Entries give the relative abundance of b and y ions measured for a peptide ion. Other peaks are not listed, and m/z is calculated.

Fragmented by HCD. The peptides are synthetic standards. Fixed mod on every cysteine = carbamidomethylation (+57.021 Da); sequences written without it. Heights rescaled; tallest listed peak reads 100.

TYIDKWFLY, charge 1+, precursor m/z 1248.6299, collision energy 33
265.118=98 (b2); 295.165=3 (y2); 378.202=22 (b3); 493.229=34 (b4);
621.324=21 (b5); 756.408=10 (y5); 807.404=100 (b6); 871.435=3 (y6);
954.472=43 (b7); 1067.556=17 (b8)

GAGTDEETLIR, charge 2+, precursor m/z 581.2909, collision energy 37
129.066=40 (b2); 175.119=49 (y1); 186.087=17 (b3); 287.135=7 (b4);
288.203=22 (y2); 401.287=21 (y3); 402.162=1 (b5); 502.335=64 (y4);
631.377=68 (y5); 760.420=81 (y6); 875.447=100 (y7); 976.495=18 (y8);
1033.516=43 (y9)

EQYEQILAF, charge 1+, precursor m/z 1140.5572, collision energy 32
258.108=89 (b2); 421.172=100 (b3); 550.214=21 (b4); 678.273=18 (b5);
791.357=26 (b6)

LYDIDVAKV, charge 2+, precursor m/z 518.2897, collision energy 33
118.086=5 (y1); 246.181=74 (y2); 277.155=32 (b2); 317.218=59 (y3);
392.182=46 (b3); 416.287=29 (y4); 531.314=34 (y5); 620.293=3 (b5);
644.398=30 (y6); 719.361=1 (b6); 759.425=100 (y7); 922.488=45 (y8)

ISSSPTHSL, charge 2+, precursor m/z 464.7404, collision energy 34
110.071=28 (H immonium); 132.102=6 (y1); 201.123=64 (b2); 219.134=7 (y2);
277.650=19 (y5^2); 321.166=5 (y6^2); 355.677=5 (b7^2); 356.193=88 (y3);
399.193=2 (b8^2); 457.241=14 (y4); 554.293=100 (y5); 641.325=30 (y6);
710.347=17 (b7); 728.357=55 (y7); 797.379=22 (b8); 815.389=92 (y8)

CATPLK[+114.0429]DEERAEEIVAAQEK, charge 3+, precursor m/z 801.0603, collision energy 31
147.113=5 (y1); 232.075=32 (b2); 276.155=6 (y2); 333.123=39 (b3);
404.214=5 (y3); 475.251=8 (y4); 543.260=2 (b5); 546.288=11 (y5);
645.357=6 (y6); 686.857=7 (y12^2); 751.378=6 (y13^2); 808.892=15 (y14^2);
887.483=4 (y8); 929.961=17 (y15^2); 986.503=9 (y16^2); 1016.526=2 (y9);
1035.029=100 (y17^2); 1085.553=26 (y18^2); 1121.072=3 (y19^2)

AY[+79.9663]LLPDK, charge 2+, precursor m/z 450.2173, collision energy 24
147.113=12 (y1); 262.140=7 (y2); 315.074=48 (b2); 359.193=100 (y3);
428.158=81 (b3); 472.277=23 (y4); 541.242=19 (b4); 585.361=26 (y5);
638.295=1 (b5); 828.390=13 (y6)

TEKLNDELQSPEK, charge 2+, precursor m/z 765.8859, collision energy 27
147.113=5 (y1); 231.098=11 (b2); 276.155=1 (y2); 359.193=14 (b3);
373.208=27 (y3); 460.240=26 (y4); 472.277=27 (b4); 586.320=9 (b5);
588.299=11 (y5); 650.841=100 (y11^2); 701.346=23 (b6); 715.362=8 (y12^2);
830.425=26 (y7); 943.473=5 (b8); 945.452=16 (y8); 1059.495=54 (y9);
1071.532=9 (b9); 1158.564=11 (b10); 1172.579=46 (y10); 1300.674=11 (y11);
1384.659=3 (b12)

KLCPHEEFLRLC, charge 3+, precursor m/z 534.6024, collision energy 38
179.048=38 (y1); 242.186=5 (b2); 292.133=20 (y2); 318.668=16 (b5^2);
383.189=7 (b6^2); 402.217=8 (b3); 447.711=7 (b7^2); 448.234=24 (y3);
499.270=2 (b4); 552.269=100 (y8^2); 561.318=34 (y4); 600.795=46 (y9^2);
636.329=8 (b5); 680.810=7 (y10^2); 708.386=59 (y5); 737.352=5 (y11^2);
837.429=73 (y6); 894.414=1 (b7); 966.471=97 (y7); 1103.530=24 (y8);
1200.583=36 (y9)

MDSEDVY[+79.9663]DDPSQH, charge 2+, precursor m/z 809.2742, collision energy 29
156.077=20 (y1); 247.075=31 (b2); 334.107=15 (b3); 468.220=100 (y4);
578.176=22 (b5); 583.247=17 (y5); 677.245=7 (b6); 686.240=4 (y11^2);
698.274=26 (y6); 941.304=85 (y7); 1040.372=27 (y8); 1155.399=45 (y9);
1284.442=5 (y10); 1371.474=13 (y11)

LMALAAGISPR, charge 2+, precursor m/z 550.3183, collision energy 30
175.119=6 (y1); 245.132=51 (b2); 272.172=7 (y2); 316.169=58 (b3);
336.195=5 (y7^2); 359.204=18 (y3); 429.253=7 (b4); 472.288=12 (y4);
500.290=2 (b5); 529.309=51 (y5); 571.327=1 (b6); 600.346=64 (y6);
628.349=2 (b7); 671.383=93 (y7); 784.468=39 (y8); 855.505=100 (y9);
986.545=9 (y10)

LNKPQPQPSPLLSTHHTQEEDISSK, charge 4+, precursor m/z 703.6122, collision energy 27
228.134=13 (b2); 234.145=1 (y2); 321.177=4 (y3); 339.700=6 (b6^2);
356.229=4 (b3); 403.730=34 (b7^2); 434.261=7 (y4); 452.256=4 (b8^2);
495.772=16 (b9^2); 544.298=1 (b10^2); 549.288=1 (y5); 581.341=18 (b5);
587.273=3 (y10^2); 607.971=37 (y16^3); 626.339=3 (b17^3); 655.802=3 (y11^2);
669.332=25 (y18^3); 706.326=3 (y12^2); 744.369=9 (y20^3); 749.842=15 (y13^2);
793.396=1 (b21^3); 819.407=9 (y22^3); 862.105=10 (y23^3); 862.926=25 (y15^2);
900.119=7 (y24^3); 911.453=100 (y16^2); 935.432=1 (y8); 954.969=7 (y17^2);
990.537=9 (b9); 1003.495=76 (y18^2); 1036.479=3 (y9); 1116.051=7 (y20^2);
1173.538=1 (y10)

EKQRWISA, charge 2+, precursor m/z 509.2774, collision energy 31
177.087=100 (y2); 364.696=14 (b5^2); 386.203=10 (b3); 421.238=13 (b6^2);
444.756=24 (y7^2); 464.754=11 (b7^2); 542.305=12 (b4); 632.352=31 (y5);
728.384=22 (b5); 760.410=98 (y6); 841.468=41 (b6)